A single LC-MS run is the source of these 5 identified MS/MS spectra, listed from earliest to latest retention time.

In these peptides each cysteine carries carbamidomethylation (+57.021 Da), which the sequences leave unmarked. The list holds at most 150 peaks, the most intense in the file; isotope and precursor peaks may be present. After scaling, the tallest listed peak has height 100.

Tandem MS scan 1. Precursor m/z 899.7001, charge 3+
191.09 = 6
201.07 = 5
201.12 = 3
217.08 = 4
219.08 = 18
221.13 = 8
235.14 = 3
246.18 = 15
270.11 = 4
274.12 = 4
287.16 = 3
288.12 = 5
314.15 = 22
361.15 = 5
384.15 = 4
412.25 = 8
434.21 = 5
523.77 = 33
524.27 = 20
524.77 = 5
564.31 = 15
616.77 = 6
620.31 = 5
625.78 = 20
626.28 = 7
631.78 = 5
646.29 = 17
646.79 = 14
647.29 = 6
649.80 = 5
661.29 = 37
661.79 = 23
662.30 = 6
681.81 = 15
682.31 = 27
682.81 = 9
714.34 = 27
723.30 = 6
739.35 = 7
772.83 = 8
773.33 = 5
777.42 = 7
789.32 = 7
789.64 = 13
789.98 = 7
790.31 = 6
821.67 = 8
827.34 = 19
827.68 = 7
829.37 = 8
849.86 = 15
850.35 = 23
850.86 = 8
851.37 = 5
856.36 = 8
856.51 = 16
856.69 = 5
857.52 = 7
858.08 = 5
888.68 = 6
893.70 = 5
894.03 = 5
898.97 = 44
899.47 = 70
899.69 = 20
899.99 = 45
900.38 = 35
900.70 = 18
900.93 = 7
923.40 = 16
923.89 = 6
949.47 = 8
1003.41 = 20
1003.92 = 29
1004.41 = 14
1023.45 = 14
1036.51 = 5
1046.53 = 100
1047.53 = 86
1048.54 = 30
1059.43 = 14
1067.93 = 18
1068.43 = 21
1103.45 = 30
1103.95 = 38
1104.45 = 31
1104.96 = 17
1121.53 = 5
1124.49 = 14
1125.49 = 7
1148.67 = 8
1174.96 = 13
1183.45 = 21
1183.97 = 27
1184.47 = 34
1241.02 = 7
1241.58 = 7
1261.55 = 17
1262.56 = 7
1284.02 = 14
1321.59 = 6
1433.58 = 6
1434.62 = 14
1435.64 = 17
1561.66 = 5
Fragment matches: 714.34 -> y5, 829.37 -> y6, 1023.45 -> y8, 1124.49 -> y9, 1261.55 -> y10, 1561.66 -> y13, 849.86 -> y14++, 923.40 -> y15++, 1003.41 -> y16++, 1067.93 -> y17++, 1103.45 -> y18++, 1183.45 -> y19++, 219.08 -> b2, 772.83 -> y13-NH3++, 1059.43 -> y17-NH3++, 1174.96 -> y19-NH3++, 201.07 -> b2-H2O, 314.15 -> b3-H2O, 191.09 -> a2, 893.70 -> precursor-H2O+++, 361.15 -> int. SLC, 773.33 -> y13-NH3++ 13C, 923.89 -> y15++ 13C, 1068.43 -> y17++ 13C, 1103.95 -> y18++ 13C, 1104.45 -> y18++ 13C2, 1104.96 -> y18++ 13C3, 1125.49 -> y9 13C, 1262.56 -> y10 13C
Proposed peptides:
#1 MSLCAECFHQGDHTGHDFNMFR - 0.99

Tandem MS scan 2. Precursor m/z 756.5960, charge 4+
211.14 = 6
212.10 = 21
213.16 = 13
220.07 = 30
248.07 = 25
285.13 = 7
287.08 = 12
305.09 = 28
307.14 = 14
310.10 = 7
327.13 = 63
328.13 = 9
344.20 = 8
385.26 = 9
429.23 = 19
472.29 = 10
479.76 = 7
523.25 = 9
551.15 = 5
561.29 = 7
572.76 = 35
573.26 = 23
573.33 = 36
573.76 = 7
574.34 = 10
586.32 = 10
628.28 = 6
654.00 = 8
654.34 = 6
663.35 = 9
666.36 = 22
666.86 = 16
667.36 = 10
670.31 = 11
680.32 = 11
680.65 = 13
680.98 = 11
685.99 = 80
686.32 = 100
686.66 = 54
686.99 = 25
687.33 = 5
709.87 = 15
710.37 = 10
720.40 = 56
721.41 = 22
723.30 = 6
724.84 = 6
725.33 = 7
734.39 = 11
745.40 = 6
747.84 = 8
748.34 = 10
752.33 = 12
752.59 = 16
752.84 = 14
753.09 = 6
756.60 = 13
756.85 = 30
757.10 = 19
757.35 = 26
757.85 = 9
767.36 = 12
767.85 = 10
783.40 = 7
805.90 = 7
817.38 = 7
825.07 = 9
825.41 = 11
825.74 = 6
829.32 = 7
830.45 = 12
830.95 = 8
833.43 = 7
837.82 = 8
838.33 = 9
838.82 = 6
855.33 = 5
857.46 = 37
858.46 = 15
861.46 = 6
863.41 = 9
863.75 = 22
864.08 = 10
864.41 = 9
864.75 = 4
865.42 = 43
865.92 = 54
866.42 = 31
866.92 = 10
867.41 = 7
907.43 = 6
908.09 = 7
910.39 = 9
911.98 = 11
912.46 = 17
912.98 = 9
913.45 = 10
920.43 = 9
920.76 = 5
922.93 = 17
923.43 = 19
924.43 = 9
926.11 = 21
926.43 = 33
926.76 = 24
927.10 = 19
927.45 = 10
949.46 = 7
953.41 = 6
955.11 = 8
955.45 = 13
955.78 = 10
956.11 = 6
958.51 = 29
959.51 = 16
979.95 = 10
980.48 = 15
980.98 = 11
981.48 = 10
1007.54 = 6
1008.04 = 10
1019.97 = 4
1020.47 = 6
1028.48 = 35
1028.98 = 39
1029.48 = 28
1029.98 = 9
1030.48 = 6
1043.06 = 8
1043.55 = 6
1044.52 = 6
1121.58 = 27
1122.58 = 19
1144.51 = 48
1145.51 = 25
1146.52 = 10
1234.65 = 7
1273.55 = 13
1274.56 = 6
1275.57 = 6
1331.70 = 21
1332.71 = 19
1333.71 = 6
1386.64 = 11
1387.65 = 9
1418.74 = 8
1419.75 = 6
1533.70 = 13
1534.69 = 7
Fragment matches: 385.26 -> y3, 472.29 -> y4, 573.33 -> y5, 720.40 -> y6, 857.46 -> y7, 429.23 -> y7++, 958.51 -> y8, 479.76 -> y8++, 1121.58 -> y9, 561.29 -> y9++, 1234.65 -> y10, 1331.70 -> y11, 666.36 -> y11++, 1418.74 -> y12, 709.87 -> y12++, 745.40 -> y13++, 830.45 -> y15++, 911.98 -> y16++, 654.00 -> y17+++, 825.07 -> y21+++, 863.41 -> y22+++, 926.11 -> y24+++, 955.11 -> y25+++, 248.07 -> b2, 305.09 -> b3, 551.15 -> b5, 287.08 -> b3-H2O, 837.82 -> b15-H2O++, 220.07 -> a2, 752.33 -> precursor-NH3++++, 574.34 -> y5 13C, 654.34 -> y17+++ 13C, 666.86 -> y11++ 13C, 667.36 -> y11++ 13C2, 710.37 -> y12++ 13C, 721.41 -> y6 13C, 825.41 -> y21+++ 13C, 825.74 -> y21+++ 13C2, 858.46 -> y7 13C, 863.75 -> y22+++ 13C, 864.08 -> y22+++ 13C2, 864.41 -> y22+++ 13C3, 955.45 -> y25+++ 13C, 955.78 -> y25+++ 13C2, 956.11 -> y25+++ 13C3, 959.51 -> y8 13C, 1122.58 -> y9 13C, 1332.71 -> y11 13C, 1333.71 -> y11 13C2, 1419.75 -> y12 13C
Proposed peptides:
#1 CSGMDNDFHHYGLASPIYTHFTSPIR - 0.99
Further peaks fit a co-eluting peptide: VLPNDPVFLEPHEEMTLCK/3 at m/z 756.71, with 213.16 -> b2, 307.14 -> y2, 910.39 -> y7, 1144.51 -> y9, 1273.55 -> y10, 1386.64 -> y11, 1533.70 -> y12

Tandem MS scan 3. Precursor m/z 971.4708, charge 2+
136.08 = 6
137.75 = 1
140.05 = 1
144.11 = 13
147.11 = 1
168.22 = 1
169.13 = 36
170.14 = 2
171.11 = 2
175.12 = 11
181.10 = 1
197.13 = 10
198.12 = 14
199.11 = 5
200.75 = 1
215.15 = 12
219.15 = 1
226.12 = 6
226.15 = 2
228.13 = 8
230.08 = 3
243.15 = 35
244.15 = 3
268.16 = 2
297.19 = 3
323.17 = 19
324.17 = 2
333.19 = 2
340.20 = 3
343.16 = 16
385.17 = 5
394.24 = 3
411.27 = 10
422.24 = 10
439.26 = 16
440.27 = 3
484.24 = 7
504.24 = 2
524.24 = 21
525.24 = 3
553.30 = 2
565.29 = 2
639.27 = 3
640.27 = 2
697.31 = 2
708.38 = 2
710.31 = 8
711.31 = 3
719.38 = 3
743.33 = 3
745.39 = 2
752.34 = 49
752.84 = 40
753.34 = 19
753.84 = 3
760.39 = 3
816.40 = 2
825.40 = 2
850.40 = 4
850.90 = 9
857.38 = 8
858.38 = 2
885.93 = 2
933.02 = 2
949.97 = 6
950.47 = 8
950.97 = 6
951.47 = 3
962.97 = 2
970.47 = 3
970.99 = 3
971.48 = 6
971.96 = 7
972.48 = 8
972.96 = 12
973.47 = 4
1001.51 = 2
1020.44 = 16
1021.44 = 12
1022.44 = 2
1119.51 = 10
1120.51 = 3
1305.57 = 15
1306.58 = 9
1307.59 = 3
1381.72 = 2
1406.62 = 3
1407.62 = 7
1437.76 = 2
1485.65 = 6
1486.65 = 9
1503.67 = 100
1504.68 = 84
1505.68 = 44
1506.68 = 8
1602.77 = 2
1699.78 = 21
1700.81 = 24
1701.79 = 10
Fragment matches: 175.12 -> y1, 524.24 -> y4, 639.27 -> y5, 710.31 -> y6, 857.38 -> y7, 1020.44 -> y8, 1119.51 -> y9, 1305.57 -> y11, 1406.62 -> y12, 1503.67 -> y13, 752.34 -> y13++, 1699.78 -> y15, 850.40 -> y15++, 885.93 -> y16++, 243.15 -> b2, 340.20 -> b3, 439.26 -> b4, 1485.65 -> y13-H2O, 1486.65 -> y13-NH3, 743.33 -> y13-H2O++, 226.12 -> b2-NH3, 323.17 -> b3-NH3, 422.24 -> b4-NH3, 144.11 -> a1, 215.15 -> a2, 411.27 -> a4, 962.97 -> precursor-NH3++, 169.13 -> int. PV-CO, 171.11 -> int. PT-CO, 181.10 -> int. PT-H2O, 197.13 -> int. PV, 199.11 -> int. PT, 268.16 -> int. APV, 385.17 -> int. PTGE, 484.24 -> int. PTGEV, 136.08 -> Y immonium, 170.14 -> int. PV-CO 13C, 244.15 -> b2 13C, 324.17 -> b3-NH3 13C, 440.27 -> b4 13C, 525.24 -> y4 13C, 640.27 -> y5 13C, 711.31 -> y6 13C, 752.84 -> y13++ 13C, 753.34 -> y13++ 13C2, 858.38 -> y7 13C, 1021.44 -> y8 13C, 1022.44 -> y8 13C2, 1120.51 -> y9 13C, 1306.58 -> y11 13C, 1307.59 -> y11 13C2, 1504.68 -> y13 13C, 1505.68 -> y13 13C2, 1506.68 -> y13 13C3
Proposed peptides:
#1 (+43.01)-KAPVPTGEVYFADSFDR - 0.95

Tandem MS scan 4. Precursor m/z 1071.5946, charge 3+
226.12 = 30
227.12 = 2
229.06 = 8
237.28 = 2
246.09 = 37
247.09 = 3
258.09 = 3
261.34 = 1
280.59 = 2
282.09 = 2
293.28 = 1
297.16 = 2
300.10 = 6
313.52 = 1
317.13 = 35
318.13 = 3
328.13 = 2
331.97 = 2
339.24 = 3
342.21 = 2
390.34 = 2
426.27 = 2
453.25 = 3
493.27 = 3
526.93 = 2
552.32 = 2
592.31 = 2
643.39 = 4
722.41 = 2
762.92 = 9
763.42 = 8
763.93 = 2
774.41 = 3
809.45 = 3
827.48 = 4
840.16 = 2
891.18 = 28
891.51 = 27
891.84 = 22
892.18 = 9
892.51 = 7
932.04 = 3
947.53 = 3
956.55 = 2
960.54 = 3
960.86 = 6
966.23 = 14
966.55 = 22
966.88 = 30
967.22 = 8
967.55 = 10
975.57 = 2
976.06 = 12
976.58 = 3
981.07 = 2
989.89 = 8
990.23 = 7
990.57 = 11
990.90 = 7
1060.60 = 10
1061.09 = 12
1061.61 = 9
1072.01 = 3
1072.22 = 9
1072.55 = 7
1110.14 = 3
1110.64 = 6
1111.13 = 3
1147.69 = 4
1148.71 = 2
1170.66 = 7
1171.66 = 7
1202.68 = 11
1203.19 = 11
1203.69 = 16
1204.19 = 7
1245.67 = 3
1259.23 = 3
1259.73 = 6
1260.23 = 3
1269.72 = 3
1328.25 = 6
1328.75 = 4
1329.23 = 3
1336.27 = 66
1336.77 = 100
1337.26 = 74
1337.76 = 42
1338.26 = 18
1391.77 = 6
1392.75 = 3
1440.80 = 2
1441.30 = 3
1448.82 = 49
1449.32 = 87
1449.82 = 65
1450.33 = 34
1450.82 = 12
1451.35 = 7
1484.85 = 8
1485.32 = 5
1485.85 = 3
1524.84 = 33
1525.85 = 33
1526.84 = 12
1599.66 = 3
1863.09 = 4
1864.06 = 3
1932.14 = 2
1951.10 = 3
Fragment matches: 643.39 -> y5, 1170.66 -> y10, 1269.72 -> y11, 1524.84 -> y14, 762.92 -> y14++, 1863.09 -> y17, 932.04 -> y17++, 975.57 -> y18++, 1060.60 -> y20++, 1110.14 -> y21++, 1202.68 -> y23++, 1259.23 -> y24++, 1336.27 -> y26++, 1448.82 -> y28++, 989.89 -> y29+++, 246.09 -> b2, 317.13 -> b3, 1391.77 -> y27-NH3++, 229.06 -> b2-NH3, 300.10 -> b3-NH3, 226.12 -> int. PQ, 297.16 -> int. APQ, 339.24 -> int. PLK, 426.27 -> int. SPLK, 453.25 -> int. PGLGQ, 227.12 -> int. PQ 13C, 247.09 -> b2 13C, 318.13 -> b3 13C, 763.42 -> y14++ 13C, 990.23 -> y29+++ 13C, 990.57 -> y29+++ 13C2, 990.90 -> y29+++ 13C3, 1110.64 -> y21++ 13C, 1171.66 -> y10 13C, 1203.19 -> y23++ 13C, 1203.69 -> y23++ 13C2, 1204.19 -> y23++ 13C3, 1259.73 -> y24++ 13C, 1260.23 -> y24++ 13C2, 1336.77 -> y26++ 13C, 1337.26 -> y26++ 13C2, 1337.76 -> y26++ 13C3, 1449.32 -> y28++ 13C, 1449.82 -> y28++ 13C2, 1450.33 -> y28++ 13C3, 1525.85 -> y14 13C, 1526.84 -> y14 13C2
Proposed peptides:
#1 NMAPQPGLGQVGISPLKPGTVSQQALQNLLR - 0.90

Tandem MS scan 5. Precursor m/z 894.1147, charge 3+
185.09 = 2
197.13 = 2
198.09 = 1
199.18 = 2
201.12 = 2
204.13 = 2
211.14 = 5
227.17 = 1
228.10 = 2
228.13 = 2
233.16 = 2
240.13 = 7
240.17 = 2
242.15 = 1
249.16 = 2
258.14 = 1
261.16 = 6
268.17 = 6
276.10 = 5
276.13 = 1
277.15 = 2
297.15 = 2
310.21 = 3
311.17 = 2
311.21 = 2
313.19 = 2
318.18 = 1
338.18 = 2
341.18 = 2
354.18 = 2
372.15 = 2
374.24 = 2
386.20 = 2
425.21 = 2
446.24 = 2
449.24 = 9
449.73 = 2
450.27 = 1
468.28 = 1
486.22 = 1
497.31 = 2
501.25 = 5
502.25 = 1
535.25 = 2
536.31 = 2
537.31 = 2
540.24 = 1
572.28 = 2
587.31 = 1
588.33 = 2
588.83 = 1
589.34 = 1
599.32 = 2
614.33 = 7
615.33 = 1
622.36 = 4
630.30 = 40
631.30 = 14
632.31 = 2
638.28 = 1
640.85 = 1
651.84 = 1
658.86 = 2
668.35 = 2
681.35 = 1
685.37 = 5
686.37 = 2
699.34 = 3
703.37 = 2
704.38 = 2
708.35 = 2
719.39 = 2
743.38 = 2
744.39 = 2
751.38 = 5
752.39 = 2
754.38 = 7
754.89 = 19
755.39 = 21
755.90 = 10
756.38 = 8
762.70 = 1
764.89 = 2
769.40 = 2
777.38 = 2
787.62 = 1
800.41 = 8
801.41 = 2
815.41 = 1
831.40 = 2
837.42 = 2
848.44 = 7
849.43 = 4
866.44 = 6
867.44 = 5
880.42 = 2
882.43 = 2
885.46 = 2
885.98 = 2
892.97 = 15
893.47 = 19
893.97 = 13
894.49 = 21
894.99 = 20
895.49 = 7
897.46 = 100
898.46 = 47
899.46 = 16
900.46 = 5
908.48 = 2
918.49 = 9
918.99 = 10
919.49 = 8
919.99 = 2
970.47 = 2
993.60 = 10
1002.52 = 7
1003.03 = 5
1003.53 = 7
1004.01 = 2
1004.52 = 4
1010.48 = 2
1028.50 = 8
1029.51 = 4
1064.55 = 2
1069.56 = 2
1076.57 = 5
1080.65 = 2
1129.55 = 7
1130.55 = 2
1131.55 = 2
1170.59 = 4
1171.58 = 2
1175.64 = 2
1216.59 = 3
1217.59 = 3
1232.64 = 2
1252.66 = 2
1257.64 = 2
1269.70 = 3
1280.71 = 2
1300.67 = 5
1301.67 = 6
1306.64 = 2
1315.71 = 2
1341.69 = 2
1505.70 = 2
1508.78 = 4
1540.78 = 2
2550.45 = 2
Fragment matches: 276.10 -> y2, 630.30 -> y5, 743.38 -> y6, 800.41 -> y7, 897.46 -> y8, 449.24 -> y8++, 1028.50 -> y9, 1129.55 -> y10, 1216.59 -> y11, 1505.70 -> y14, 258.14 -> b3, 386.20 -> b5, 703.37 -> b8, 866.44 -> b9, 1076.57 -> b11, 1175.64 -> b12, 880.42 -> y8-NH3, 1010.48 -> y9-H2O, 240.13 -> b3-H2O, 297.15 -> b4-H2O, 425.21 -> b6-H2O, 572.28 -> b7-H2O, 685.37 -> b8-H2O, 848.44 -> b9-H2O, 1315.71 -> b14-H2O, 211.14 -> int. PL, 228.13 -> int. VGA, 233.16 -> int. FL-CO, 249.16 -> int. LY-CO, 261.16 -> int. FL, 268.17 -> int. PGL, 277.15 -> int. LY, 310.21 -> int. PLV, 318.18 -> int. GFL, 468.28 -> int. PLVGT, 599.32 -> int. PLVGTM, 622.36 -> int. PGLPTR, 631.30 -> y5 13C, 632.31 -> y5 13C2, 686.37 -> b8-H2O 13C, 801.41 -> y7 13C, 849.43 -> b9-H2O 13C, 867.44 -> b9 13C, 898.46 -> y8 13C, 899.46 -> y8 13C2, 1130.55 -> y10 13C, 1131.55 -> y10 13C2, 1217.59 -> y11 13C
Proposed peptides:
#1 ASVGAGFLYPLVGTMSTMPGLPTRPC - 0.99

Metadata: This sample is of Homo sapiens origin. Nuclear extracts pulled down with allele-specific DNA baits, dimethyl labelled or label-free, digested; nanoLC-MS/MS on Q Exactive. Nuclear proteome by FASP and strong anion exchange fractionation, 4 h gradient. Sample details: strain: LoVo. Method used for fragmentation: HCD.